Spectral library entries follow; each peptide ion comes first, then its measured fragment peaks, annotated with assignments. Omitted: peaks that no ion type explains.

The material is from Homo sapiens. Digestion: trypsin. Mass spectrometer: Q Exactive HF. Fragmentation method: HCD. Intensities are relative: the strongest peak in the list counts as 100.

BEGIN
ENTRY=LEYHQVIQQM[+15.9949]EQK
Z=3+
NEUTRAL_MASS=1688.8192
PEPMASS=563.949
m/z, Height, label
101.072, 47, Imm-Q
102.056, 18, Imm-E
110.072, 100, Imm-H
129.103, 63, y1-H2O
130.087, 23, y1-NH3
136.076, 21, Imm-Y
147.113, 56, y1
215.140, 53, a2
243.134, 30, b2
258.144, 26, y2-NH3
275.172, 18, y2
336.162, 19, b5^2
386.207, 14, y3-H2O
429.190, 25, int YHQ
528.260, 15, int YHQV
543.258, 17, b4
551.253, 25, y4
558.232, 15, int EYHQ
662.290, 20, y5-NH3
671.318, 47, b5
679.311, 24, y5
742.391, 16, a6
770.384, 87, b6
790.344, 32, y6-NH3
807.372, 27, y6
883.479, 18, b7
920.455, 15, y7
END
Match confidence: confident